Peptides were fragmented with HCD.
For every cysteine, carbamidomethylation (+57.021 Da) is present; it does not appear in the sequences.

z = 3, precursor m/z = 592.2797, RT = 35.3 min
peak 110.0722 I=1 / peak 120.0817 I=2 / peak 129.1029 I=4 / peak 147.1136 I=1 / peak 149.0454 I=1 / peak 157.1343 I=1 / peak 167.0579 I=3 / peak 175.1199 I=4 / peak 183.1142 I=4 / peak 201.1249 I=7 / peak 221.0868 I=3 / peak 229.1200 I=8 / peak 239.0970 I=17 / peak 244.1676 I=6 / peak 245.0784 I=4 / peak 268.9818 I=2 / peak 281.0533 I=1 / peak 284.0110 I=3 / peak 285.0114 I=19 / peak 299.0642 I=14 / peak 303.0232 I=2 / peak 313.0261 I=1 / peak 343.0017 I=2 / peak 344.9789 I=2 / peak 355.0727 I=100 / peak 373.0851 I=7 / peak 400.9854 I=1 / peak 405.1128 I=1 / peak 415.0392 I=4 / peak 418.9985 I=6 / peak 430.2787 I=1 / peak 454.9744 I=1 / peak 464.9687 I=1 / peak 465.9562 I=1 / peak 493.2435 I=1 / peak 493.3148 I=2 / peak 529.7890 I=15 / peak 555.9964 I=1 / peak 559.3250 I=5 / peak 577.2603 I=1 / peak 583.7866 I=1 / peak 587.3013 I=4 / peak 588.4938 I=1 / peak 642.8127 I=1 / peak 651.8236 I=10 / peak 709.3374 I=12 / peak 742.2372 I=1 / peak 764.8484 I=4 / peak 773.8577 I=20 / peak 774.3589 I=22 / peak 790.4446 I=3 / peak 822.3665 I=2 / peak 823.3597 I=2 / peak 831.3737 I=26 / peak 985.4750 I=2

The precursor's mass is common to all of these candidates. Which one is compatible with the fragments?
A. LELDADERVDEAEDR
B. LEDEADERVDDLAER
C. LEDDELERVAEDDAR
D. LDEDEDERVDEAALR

Best fit: D
How many b and y ions does each candidate match? 2 for A, 3 for B, 5 for C and 10 for D.

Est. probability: 0.99
Fragment annotation: 831.3737 is y14^2; 774.3589 is y13^2+i; 773.8577 is y13^2; 529.7890 is y9^2; 709.3374 is y12^2; 651.8236 is y11^2; 229.1200 is b2; 201.1249 is a2; 559.3250 is y5; 764.8484 is y13-H2O^2; 587.3013 is y10^2; 175.1199 is y1; 822.3665 is y14-H2O^2; 430.2787 is y4; 642.8127 is y11-H2O^2